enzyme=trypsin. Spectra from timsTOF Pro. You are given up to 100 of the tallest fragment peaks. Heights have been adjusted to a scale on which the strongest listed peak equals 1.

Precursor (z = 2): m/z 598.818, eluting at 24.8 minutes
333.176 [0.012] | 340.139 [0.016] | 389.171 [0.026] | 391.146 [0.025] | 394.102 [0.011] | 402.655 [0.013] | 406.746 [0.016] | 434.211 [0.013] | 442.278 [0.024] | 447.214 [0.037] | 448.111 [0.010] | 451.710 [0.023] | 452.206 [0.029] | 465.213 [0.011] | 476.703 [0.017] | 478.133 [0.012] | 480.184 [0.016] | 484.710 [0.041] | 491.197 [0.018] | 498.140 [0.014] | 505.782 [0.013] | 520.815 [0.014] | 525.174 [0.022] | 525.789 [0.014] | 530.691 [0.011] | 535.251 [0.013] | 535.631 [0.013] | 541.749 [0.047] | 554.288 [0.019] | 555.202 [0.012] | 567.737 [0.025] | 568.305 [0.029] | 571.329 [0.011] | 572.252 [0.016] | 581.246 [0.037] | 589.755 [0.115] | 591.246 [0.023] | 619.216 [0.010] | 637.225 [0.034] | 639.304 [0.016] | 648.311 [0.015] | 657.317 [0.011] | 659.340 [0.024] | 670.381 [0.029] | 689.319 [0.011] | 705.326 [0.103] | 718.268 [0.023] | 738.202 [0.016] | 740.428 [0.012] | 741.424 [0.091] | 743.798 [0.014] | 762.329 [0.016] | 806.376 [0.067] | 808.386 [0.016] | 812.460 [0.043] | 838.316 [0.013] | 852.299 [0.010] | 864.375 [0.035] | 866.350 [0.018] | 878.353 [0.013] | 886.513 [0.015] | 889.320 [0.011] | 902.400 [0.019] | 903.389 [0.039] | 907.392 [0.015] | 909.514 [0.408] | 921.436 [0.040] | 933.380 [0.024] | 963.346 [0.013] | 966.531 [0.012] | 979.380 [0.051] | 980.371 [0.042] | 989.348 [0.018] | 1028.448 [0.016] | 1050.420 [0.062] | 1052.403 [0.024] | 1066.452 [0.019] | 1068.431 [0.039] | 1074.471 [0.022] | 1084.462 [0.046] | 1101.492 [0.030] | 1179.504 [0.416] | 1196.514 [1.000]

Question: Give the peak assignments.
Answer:
909.514  y9
741.424  y7
812.460  y8
670.381  y6
442.278  y4
554.288  y5-NH3
808.386  b8-H2O
505.782  y10++
571.329  y5

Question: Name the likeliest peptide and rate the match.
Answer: WTPAAVEAPVR
How sure: confident

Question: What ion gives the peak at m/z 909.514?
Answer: The ion at m/z 909.514 is y9, corresponding to the last 9 residues (PAAVEAPVR), charge 1+.

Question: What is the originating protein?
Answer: Beta-hexosaminidase (PDIGIT_LOCUS11909, A0A9W4UMM9), residues 72 to 82.

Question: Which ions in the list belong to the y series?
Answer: y4, y5, y6, y7, y8, y9 and y10.

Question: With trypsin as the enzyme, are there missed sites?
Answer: No.